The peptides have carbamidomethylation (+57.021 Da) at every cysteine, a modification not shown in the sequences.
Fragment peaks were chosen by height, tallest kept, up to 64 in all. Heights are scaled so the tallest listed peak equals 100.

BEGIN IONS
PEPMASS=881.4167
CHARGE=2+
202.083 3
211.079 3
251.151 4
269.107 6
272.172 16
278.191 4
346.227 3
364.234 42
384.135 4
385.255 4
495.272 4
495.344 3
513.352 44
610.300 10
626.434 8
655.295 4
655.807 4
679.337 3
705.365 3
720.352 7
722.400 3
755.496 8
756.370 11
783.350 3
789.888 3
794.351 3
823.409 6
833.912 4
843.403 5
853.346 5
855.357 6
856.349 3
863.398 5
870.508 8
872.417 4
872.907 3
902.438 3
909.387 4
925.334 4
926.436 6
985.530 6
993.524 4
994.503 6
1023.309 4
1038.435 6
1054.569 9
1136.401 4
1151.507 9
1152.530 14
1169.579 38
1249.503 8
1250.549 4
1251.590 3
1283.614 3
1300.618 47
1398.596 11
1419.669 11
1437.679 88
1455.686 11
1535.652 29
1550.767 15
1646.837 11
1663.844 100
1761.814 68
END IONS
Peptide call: LLHMDS(ph)DDEIPIRK
Assignment confidence: confident
Chemical formula: C72H121N20O27PS; Monoisotopic mass: 1760.8168 Da; Precursor error: +1.1 ppm; Bond coverage: 8 of 13; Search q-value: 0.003; From protein: Centrosome and spindle pole-associated protein 1 (CSPP1, Q1MSJ5); Taxon: Homo sapiens; Measured neutral mass: 1760.819 Da; Residues whose order the peaks leave open: D8-E9, P11-K14
What each peak is:
- 251.151: int. LH
- 269.107: int. HM
- 346.227: b3-18
- 364.234: b3
- 384.135: int. HMD
- 495.272: b4
- 495.344: y4-18
- 513.352: y4
- 610.300: b5
- 626.434: y5
- 794.351: b7-98
- 870.508: y7
- 872.417: parent-18(2+)
- 872.907: parent-17(2+)
- 909.387: b8-98
- 985.530: y8
- 1136.401: b9
- 1151.507: b10-98
- 1152.530: y9
- 1169.579: y10-98
- 1300.618: y11-98
- 1398.596: y11
- 1437.679: y12-98
- 1535.652: y12
- 1550.767: y13-98
- 1761.814: parent

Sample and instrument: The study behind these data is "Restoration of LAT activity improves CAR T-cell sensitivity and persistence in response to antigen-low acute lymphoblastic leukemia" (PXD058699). Material from Homo sapiens was analysed. Proteolysis was carried out with trypsin. Recorded on Q Exactive HF-X. Fragments with a clear isotope pattern were recalculated as singly charged ions.